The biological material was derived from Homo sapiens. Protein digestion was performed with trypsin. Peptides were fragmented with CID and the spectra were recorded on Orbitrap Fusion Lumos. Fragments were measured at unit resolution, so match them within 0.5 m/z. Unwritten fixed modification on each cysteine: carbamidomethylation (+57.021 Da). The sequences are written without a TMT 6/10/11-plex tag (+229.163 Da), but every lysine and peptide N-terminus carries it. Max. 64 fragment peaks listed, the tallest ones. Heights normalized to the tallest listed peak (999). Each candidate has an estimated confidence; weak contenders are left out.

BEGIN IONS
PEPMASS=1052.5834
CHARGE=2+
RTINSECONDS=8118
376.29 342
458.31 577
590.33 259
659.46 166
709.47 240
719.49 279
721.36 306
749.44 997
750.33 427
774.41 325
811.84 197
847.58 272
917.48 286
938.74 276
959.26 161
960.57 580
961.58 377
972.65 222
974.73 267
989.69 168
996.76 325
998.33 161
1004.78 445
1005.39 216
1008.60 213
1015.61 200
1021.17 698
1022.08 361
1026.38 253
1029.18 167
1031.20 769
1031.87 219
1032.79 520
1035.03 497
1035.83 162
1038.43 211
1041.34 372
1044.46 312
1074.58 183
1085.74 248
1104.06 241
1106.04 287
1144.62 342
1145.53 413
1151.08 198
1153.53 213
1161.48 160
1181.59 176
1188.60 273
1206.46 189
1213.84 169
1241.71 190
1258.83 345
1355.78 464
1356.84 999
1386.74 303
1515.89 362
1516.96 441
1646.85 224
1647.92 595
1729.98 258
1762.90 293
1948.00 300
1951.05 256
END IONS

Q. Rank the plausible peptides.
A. {"IDMCPANILQETLK": "confident"}

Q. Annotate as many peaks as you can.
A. [(376.29, "y1"), (590.33, "y3"), (719.49, "y4"), (847.58, "y5"), (960.57, "y6"), (1258.83, "y9"), (1355.78, "y10"), (1515.89, "y11"), (1646.85, "y12"), (458.31, "b2"), (749.44, "b4"), (917.48, "b6"), (1144.62, "b8"), (1241.71, "y9-17"), (721.36, "a4"), (750.33, "b4 M+1"), (961.58, "y6 M+1")]

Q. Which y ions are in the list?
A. y1, y3, y4, y5, y6, y9, y10, y11 and y12.

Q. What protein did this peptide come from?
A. GTP-binding protein 1 (GTPBP1, O00178), residues 310 to 323.